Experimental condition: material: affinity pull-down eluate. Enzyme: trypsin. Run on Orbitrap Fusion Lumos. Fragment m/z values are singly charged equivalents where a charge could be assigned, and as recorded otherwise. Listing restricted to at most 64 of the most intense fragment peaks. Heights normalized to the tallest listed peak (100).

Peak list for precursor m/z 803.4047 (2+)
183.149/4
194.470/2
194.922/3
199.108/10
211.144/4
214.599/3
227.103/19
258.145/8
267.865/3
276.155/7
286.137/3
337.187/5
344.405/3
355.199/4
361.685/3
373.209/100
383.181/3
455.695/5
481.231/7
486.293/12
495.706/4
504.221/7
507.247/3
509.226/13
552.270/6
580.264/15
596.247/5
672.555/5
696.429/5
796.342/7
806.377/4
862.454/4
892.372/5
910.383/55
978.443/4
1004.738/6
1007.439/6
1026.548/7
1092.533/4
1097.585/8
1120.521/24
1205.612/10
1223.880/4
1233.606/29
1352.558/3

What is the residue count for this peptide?
15 amino acid residues.

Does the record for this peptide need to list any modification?
No, there is none to report.

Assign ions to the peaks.
373.21 [y3], 910.38 [b9], 1233.61 [b12], 1120.52 [b11], 227.10 [internal PE], 580.26 [b6], 509.23 [b5], 486.29 [y4], 199.11 [internal PE-28], 1205.61 [a12], 1097.59 [y10], 258.15 [y2-18], 504.22 [b10^2], 481.23 [a5], 796.34 [b8], 276.16 [y2], 1026.55 [y9], 552.27 [a6], 1007.44 [b10], 696.43 [y6], 892.37 [b9-18], 455.70 [b9^2], 183.15 [internal PL-28], 495.71 [b10-17^2], 211.14 [internal PL], 355.20 [y3-18]

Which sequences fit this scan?
AGWGHASENPLLPEK (very strong)

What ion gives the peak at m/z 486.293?
m/z 486.293, ion y4, the last 4 residues (LPEK), charge 1+.

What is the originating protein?
Acetyl-CoA carboxylase (ACC1, Q00955), residues 148 to 162.